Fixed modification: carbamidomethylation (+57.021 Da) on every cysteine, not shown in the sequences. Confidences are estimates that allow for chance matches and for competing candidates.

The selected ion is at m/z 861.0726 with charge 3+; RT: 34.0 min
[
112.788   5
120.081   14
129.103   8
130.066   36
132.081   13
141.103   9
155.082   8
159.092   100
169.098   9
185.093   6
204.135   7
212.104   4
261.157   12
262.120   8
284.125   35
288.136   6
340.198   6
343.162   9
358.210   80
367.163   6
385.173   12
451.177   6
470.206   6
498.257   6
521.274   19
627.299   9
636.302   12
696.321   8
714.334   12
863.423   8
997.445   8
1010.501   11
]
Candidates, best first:
1. PADTLESPGEWTTWFNIDYPGGK (prob. 0.99)
Mods: none | Molecular formula: C119H165N27O38 | Precursor mass error: +5.8 ppm | Backbone bonds with an ion: 14 of 22 | From protein: Cartilage intermediate layer protein 1 (CILP, O75339) | Location: 46-68 | Taxon: Homo sapiens | Residues whose order the peaks leave open: P1-A2, P8-E10, W11-W14, N16-I17, G22-K23
Fragment assignments:
120.08,F immonium
129.10,y1-H2O
141.10,a2
155.08,internal-PG
159.09,W immonium
169.10,b2
185.09,internal-SP
204.14,y2
212.10,internal-PGG
261.16,y3
262.12,internal-FN
284.13,b3
288.14,internal-WT
340.20,y4-H2O
343.16,internal-NID
358.21,y4
367.16,b4-H2O
385.17,b4
470.21,internal-PGEW
498.26,b5
521.27,y5
627.30,b6
636.30,y6
696.32,b7-H2O
714.33,b7
863.42,y8
997.45,b10
1010.50,y9

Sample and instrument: Sample origin: Homo sapiens. Laser microdissection of cartilage zones, in situ trypsin digestion with RapiGest, label-free data-dependent LC-MS/MS on Q Exactive with Dionex Ultimate 3000 nanoLC. Sample conditions: material: articular cartilage; extract: deep zone. Protein digestion was performed with trypsin. Instrument used: Q Exactive.